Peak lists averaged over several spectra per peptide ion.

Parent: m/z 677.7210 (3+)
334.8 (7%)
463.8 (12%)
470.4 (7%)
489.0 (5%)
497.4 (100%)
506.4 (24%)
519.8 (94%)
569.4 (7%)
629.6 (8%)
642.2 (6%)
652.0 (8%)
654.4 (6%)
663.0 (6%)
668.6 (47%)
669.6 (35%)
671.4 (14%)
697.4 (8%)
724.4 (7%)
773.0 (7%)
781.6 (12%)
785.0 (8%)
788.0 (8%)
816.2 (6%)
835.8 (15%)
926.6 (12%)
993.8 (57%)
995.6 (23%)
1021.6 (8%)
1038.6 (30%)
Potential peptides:
1) LQEVNLNNIPDIPIPTLK (fairly high)
Modified residues: none; Share of listed intensity explained: 67%; Stretches of unproven order: L1-V4, N7-I9, P10-I12, P13-P15, T16-K18
Peak identities:
668.6 y6
334.8 y6^2+
993.8 y9
497.4 y9^2+
724.4 y13^2+
470.4 b4
697.4 b6
1038.6 b9
519.8 b9^2+
835.8 b15^2+
1021.6 b9-NH3
781.6 y7 or y14^2+

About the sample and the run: The sample under study is from Danio rerio. Dissociation method: CID. Fragment masses are of low resolution, good to about 0.5 m/z.